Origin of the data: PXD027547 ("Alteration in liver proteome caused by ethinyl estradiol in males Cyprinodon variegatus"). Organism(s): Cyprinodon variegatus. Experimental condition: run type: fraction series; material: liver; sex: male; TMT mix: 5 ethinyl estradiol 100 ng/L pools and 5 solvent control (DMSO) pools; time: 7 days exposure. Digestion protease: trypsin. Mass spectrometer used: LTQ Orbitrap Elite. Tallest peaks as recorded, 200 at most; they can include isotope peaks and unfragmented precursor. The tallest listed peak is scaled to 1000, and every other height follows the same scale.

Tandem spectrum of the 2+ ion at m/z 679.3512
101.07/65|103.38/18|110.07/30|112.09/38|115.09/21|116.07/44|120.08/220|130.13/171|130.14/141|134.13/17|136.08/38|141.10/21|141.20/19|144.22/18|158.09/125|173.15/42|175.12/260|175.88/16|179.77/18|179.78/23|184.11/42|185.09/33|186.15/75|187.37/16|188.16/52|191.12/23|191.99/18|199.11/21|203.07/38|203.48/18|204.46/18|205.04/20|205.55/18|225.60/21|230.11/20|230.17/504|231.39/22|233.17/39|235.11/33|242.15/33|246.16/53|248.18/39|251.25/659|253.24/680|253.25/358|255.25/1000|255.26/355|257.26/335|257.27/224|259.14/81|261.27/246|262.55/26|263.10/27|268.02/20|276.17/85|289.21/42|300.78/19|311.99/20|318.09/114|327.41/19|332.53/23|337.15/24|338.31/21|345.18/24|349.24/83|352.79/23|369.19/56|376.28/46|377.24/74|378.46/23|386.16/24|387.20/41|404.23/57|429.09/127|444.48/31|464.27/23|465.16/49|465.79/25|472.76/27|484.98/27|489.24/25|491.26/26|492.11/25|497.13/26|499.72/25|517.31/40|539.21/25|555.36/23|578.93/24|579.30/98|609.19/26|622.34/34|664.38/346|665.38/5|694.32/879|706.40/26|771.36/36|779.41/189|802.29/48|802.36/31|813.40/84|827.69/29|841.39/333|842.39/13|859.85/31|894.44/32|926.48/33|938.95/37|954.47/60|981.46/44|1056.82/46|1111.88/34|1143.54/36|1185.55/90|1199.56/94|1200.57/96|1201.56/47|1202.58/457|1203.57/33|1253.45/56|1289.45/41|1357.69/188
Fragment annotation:
175.12,y1 +R
276.17,y2 +T
404.23,y3 +Q
517.31,y4 +I
664.38,y5 +F
779.41,y6 +D
894.44,y7 +D
981.46,y8 +S
377.24,b1 +[TMT6plex]-F
464.27,b2 +S
579.30,b3 +D
694.32,b4 +D
841.39,b5 +F
954.47,b6 +I
158.09,y1-NH3
259.14,y2-NH3
387.20,y3-NH3
349.24,a1
813.40,a5
926.48,a6
1357.69,parent
318.09,internal SDD
465.16,internal SDDF
101.07,Q immonium
112.09,R-NH3 immonium
120.08,F immonium
230.17,cleaved tag
130.13,reporter ion
130.14,reporter ion
665.38,y5 M+1
842.39,b5 M+1
Putative IDs:
1) [TMT6plex]-FSDDFIQTR [99%]
Modifications: a TMT 6/10/11-plex tag on the N-terminus | Monoisotopic mass: 1356.6877 Da | Precursor mass error: +0.1 ppm | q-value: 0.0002 | Protein: PX domain-containing protein (A0A3Q2D7D6) | Observed mass: 1356.688 Da | Stretches of unproven order: none